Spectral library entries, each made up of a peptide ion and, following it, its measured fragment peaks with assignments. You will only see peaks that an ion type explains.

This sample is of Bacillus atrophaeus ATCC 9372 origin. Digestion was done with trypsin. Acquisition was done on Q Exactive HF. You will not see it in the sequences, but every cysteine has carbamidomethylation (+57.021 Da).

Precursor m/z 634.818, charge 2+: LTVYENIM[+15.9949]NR
102.055	20	immonium E
136.075	100	immonium Y
175.119	54	y1
187.143	49	a2
197.128	88	b2-18
215.138	70	b2
296.197	57	b3-18
436.197	37	y3
663.320	30	y5
728.363	46	y6-64
792.359	90	y6
891.426	88	y7-64
938.394	23	y7-17
955.435	93	y7
1054.503	46	y8
Certainty: 0.99

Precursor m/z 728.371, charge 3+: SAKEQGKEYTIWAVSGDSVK
159.077	7	b2
159.091	24	immonium W
186.123	5	int. GK
187.144	14	int. TI-28
197.129	5	int. TI-18
215.138	5	int. TI
230.127	5	int. WA-28
246.181	5	y2
258.122	14	int. WA
287.171	6	b3
333.210	13	y3
398.202	7	b4-18
416.212	12	b4
466.228	14	y9-17^2
505.262	19	y5
544.271	18	b5
552.768	10	b10-18^2
561.773	12	b10^2
592.293	52	y6
601.298	6	b6
609.308	11	b11-18^2
618.317	13	b11^2
674.343	5	y7-17
691.361	70	y7
711.358	9	b12^2
746.872	8	b13^2
762.397	100	y8
840.421	8	b8-18
948.476	97	y9
1021.478	6	b9
1061.550	18	y10
1104.517	10	b10-18
1122.528	12	b10
1162.598	8	y11
1217.615	9	b11-18
1235.622	18	b11
Certainty: 0.99

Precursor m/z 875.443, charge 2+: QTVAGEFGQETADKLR
175.118	11	y1
212.101	16	b2-18
230.112	22	b2
311.169	21	b3-18
312.155	13	b3-17
329.180	11	b3
382.205	9	b4-18
383.190	22	b4-17
400.217	8	b4
416.295	26	y3
440.212	9	b5-17
569.254	9	b6-17
582.802	7	y10^2
675.833	8	y12^2
703.406	19	y6
711.348	21	y13^2
760.884	19	y14^2
832.446	11	y7
866.432	60	precursor-18^2
866.927	100	precursor-17^2
1017.522	52	y9
1164.596	53	y10
1293.623	11	y11
1350.648	50	y12
1421.686	34	y13
1520.768	15	y14
Certainty: 0.99

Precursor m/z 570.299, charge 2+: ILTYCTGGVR
86.097	100	immonium L/I
133.043	5	immonium C(cam)
136.075	12	immonium Y
175.118	11	y1
199.180	58	a2
215.139	6	int. LT
227.175	28	b2
237.123	16	int. TY-28
265.119	5	int. TY
310.212	7	b3-18
328.223	4	b3
388.229	8	y4
406.691	4	y7^2
448.209	3	y8-18^2
489.276	15	y5
504.749	9	y9-18^2
513.752	4	y9^2
561.289	8	precursor-18^2
649.309	38	y6
812.374	28	y7
913.418	83	y8
1026.487	10	y9
Certainty: 0.99